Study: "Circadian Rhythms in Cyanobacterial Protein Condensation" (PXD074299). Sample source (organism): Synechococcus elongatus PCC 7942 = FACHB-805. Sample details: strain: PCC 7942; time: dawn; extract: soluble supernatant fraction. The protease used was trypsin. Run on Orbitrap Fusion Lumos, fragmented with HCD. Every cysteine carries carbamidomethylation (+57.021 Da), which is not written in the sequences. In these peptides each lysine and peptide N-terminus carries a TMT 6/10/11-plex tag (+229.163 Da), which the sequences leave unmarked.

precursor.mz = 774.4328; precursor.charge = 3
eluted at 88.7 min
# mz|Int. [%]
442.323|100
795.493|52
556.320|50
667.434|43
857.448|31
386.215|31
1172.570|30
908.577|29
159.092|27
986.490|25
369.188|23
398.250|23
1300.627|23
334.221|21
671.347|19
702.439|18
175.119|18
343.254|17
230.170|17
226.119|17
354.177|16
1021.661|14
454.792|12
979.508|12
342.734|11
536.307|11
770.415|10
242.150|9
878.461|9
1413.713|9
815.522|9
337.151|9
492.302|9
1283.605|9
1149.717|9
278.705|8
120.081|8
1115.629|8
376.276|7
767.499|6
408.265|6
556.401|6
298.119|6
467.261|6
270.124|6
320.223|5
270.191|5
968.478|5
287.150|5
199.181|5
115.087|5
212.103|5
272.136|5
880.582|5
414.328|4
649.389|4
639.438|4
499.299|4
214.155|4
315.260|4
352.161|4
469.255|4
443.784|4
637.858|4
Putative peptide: LVPQQLIQWESVDGLPNR
Estimated probability: 99%
Modifications: only the fixed ones
Elemental formula: C102[13C]4H170N27[15N]O30
Calculated mass: 2320.2742 Da
Mass error: +1.0 ppm
Share of listed intensity explained: 74%
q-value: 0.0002
Protein match: Coenzyme Q-binding protein COQ10 START domain-containing protein (Synpcc7942_1511, Q31N28)
Location: 70-87
Residues the ladder does not order: P3-Q4, P16-N17
Assignments: immonium W = 159.092, y(1) = 175.119, internal PN = 212.103, internal QL-CO = 214.155, internal PQ = 226.119, tag ion = 230.170, internal QL = 242.150, y(2)-NH3 = 272.136, a(1) = 315.260, b(1) = 343.254, internal PQQ = 354.177, y(3)-NH3 = 369.188, y(3) = 386.215, a(2) = 414.328, b(2) = 442.323, internal PQQL = 467.261, y(4) = 499.299, y(5) = 556.320, a(4) = 639.438, b(4) = 667.434, y(6) = 671.347, a(5) = 767.499, y(7) = 770.415, b(5) = 795.493, y(8) = 857.448, a(6) = 880.582, b(6) = 908.577, y(9)-H2O = 968.478, y(9) = 986.490, b(7) = 1021.661, b(8) = 1149.717, y(10) = 1172.570, y(11)-NH3 = 1283.605, y(11) = 1300.627, y(12) = 1413.713
Probably co-isolated: YVPIIADGGLITGGDICK/3 at m/z 774.10, with y(1) = 376.276, b(2) = 492.302, y(2) = 536.307, y(3) = 649.389, b(4) = 702.439, b(5) = 815.522, y(6) = 878.461, y(7) = 979.508, b(9) = 1115.629